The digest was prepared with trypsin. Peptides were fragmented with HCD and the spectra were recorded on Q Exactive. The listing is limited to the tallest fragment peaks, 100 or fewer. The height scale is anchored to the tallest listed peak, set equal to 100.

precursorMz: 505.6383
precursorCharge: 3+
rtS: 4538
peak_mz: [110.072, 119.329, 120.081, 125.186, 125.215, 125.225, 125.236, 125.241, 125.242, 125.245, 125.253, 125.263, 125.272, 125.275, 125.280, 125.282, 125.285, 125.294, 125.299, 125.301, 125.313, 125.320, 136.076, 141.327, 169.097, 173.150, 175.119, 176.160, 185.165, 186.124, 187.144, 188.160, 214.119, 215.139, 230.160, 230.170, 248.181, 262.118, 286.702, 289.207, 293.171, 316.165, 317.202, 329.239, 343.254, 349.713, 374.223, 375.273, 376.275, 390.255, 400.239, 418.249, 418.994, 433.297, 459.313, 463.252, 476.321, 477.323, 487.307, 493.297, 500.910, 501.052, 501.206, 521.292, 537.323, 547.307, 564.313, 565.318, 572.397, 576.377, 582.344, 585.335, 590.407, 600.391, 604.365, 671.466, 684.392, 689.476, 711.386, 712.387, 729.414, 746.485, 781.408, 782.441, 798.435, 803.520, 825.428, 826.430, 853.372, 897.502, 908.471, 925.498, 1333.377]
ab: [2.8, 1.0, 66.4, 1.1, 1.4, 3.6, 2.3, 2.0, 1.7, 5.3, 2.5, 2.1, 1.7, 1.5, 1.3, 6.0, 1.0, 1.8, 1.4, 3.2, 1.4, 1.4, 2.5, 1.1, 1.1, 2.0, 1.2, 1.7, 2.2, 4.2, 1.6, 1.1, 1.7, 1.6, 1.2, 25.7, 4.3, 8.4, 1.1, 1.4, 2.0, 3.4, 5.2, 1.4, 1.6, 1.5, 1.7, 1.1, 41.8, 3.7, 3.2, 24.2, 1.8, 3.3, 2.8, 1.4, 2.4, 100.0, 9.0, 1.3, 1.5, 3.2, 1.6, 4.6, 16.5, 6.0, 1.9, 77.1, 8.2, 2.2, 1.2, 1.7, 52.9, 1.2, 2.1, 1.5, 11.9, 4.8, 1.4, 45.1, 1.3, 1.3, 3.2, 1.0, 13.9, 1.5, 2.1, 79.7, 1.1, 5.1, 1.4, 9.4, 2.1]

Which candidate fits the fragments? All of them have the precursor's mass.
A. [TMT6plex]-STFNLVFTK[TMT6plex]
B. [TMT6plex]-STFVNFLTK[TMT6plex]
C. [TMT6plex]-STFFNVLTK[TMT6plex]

[TMT6plex]-STFFNVLTK[TMT6plex], listed as C. Match counts for b and y ions: 5 for A, 7 for B and 11 for C.

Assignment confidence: very high
Labelled peaks: 376.275 [y1]; 477.323 [y2]; 590.407 [y3]; 689.476 [y4]; 803.520 [y5]; 317.202 [b1]; 418.249 [b2]; 565.318 [b3]; 712.387 [b4]; 826.430 [b5]; 925.498 [b6]; 459.313 [y2-H2O]; 230.160 [y2-H2O++]; 572.397 [y3-H2O]; 286.702 [y3-H2O++]; 671.466 [y4-H2O]; 400.239 [b2-H2O]; 547.307 [b3-H2O]; 908.471 [b6-NH3]; 289.207 [a1]; 390.255 [a2]; 537.323 [a3]; 684.392 [a4]; 798.435 [a5]; 897.502 [a6]; 186.124 [NV-CO internal]; 187.144 [LT-CO internal]; 214.119 [NV internal]; 215.139 [LT internal]; 262.118 [FN internal]; 120.081 [imm. F]; 230.170 [whole tag]